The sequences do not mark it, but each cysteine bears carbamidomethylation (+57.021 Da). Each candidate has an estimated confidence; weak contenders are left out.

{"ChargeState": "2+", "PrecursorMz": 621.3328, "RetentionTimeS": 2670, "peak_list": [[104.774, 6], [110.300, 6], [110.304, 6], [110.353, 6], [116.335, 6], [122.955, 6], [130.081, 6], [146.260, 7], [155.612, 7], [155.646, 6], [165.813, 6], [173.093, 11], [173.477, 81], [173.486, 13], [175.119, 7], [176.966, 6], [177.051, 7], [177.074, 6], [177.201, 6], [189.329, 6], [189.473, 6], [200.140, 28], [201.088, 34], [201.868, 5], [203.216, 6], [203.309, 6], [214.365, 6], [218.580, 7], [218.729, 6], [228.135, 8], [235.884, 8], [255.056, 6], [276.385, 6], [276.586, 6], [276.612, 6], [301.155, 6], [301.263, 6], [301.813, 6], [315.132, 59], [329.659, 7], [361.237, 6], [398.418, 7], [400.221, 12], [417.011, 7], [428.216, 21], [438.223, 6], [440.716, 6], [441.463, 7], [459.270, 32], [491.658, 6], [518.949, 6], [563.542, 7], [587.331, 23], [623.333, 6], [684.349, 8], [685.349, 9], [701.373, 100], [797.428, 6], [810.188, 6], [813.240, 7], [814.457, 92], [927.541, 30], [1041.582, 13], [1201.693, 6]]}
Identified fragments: 175.12 -> y1; 459.27 -> y4; 587.33 -> y5; 701.37 -> y6; 814.46 -> y7; 927.54 -> y8; 1041.58 -> y9; 201.09 -> b2; 315.13 -> b3; 428.22 -> b4; 684.35 -> y6-NH3; 797.43 -> y7-NH3; 173.09 -> a2; 400.22 -> a4; 200.14 -> NL-CO internal; 228.14 -> NL internal
First choice: AENLLNQGNLR
Confidence: 99%
Monoisotopic mass: 1240.6524 Da
Precursor error: -1.1 ppm
Share of listed intensity explained: 56%
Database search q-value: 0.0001
Protein match: Cell division initiation protein DivIVA (divIVA, Q72CB0)
Residues: 100-110
Taxon: Nitratidesulfovibrio vulgaris
Precursor neutral mass: 1240.651 Da

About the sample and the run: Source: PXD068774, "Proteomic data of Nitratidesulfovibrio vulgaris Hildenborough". The sample derives from Nitratidesulfovibrio vulgaris str. Hildenborough. Recorded for this sample: strain: Hildenborough DSM 644; material: whole cell pellet; treatment: no sulfamethoxazole; dose: 0 µM; medium: hydrogen, acetate, sulfate; time: day 31, late stationary phase; extract: tryptic digest of crude extract. The enzyme used for digestion was trypsin. Fragment spectra were generated by HCD and measured on Orbitrap Fusion.